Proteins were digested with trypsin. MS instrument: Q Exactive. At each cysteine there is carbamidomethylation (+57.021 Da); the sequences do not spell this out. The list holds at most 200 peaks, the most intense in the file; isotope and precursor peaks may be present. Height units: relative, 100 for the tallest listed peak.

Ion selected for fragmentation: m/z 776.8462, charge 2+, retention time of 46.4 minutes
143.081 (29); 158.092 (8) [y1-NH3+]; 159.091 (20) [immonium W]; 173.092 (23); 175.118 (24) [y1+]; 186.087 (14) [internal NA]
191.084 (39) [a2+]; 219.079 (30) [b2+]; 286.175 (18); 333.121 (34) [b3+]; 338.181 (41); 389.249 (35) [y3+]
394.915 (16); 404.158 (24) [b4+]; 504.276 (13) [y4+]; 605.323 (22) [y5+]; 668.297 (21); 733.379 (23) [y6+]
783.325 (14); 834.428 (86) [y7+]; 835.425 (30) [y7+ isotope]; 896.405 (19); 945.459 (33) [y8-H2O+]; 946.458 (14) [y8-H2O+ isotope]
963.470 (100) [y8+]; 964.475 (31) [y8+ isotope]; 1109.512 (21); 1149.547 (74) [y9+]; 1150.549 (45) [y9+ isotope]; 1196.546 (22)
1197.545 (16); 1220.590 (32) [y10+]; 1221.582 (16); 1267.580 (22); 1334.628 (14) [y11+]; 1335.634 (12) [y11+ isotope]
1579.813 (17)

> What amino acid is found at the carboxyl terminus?
R, that is, arginine.

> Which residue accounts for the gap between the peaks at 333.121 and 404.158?
Between the peaks lies a gap of 71.037, matching alanine (A), for which the residue mass is 71.037.

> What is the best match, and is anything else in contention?
SMNAWETQTDTLR
Conf.: probable, 90%

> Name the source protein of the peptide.
ULBP11 (ULBP11, Q09YM6), residues 79 to 91 (shared; other genes: 4).